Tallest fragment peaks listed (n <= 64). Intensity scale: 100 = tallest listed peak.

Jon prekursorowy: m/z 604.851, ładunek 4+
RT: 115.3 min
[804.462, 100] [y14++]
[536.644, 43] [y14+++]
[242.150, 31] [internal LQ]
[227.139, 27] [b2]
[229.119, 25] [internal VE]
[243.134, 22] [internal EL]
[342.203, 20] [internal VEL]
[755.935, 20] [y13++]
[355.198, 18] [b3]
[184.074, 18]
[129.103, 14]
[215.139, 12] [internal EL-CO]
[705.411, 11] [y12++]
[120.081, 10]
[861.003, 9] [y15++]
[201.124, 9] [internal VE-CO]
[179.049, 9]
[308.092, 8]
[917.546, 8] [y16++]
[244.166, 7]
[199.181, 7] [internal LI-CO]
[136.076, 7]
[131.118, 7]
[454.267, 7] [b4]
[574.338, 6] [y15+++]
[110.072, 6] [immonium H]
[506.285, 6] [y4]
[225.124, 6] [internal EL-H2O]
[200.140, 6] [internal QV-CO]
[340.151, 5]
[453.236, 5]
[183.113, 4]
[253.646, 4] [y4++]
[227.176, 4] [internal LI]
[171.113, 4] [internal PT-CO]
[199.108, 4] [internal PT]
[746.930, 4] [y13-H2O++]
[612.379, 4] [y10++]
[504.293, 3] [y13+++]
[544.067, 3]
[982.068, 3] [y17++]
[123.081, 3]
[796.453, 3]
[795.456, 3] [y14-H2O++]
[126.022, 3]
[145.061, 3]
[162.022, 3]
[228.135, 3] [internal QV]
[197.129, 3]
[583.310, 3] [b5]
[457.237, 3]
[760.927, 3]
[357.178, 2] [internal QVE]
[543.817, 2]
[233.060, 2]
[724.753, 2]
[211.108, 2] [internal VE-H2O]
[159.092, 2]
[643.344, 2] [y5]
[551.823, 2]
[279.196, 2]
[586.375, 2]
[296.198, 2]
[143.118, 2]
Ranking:
1. [Acetyl]-ALQVELIPTGEIIRVVHPHRP, 99%
Modifications: acetylation on the N-terminus
Molecular formula: C110H182N32O29
Calculated mass: 2415.3750 Da
Share of listed intensity explained: 76%
Bond coverage: 11 of 20
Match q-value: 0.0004
Source protein: Unconventional myosin-Ic (Myo1c, Q9WTI7)
Taxon: Mus musculus
Order not fixed by the main ion series: A1-L2, G10-E11, I12-V16, P18-P21

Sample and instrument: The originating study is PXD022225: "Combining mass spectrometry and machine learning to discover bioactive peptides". Sample source (organism): Mus musculus. The peptides under study were measured in the absence of a protease digestion step. The fragments were produced by HCD.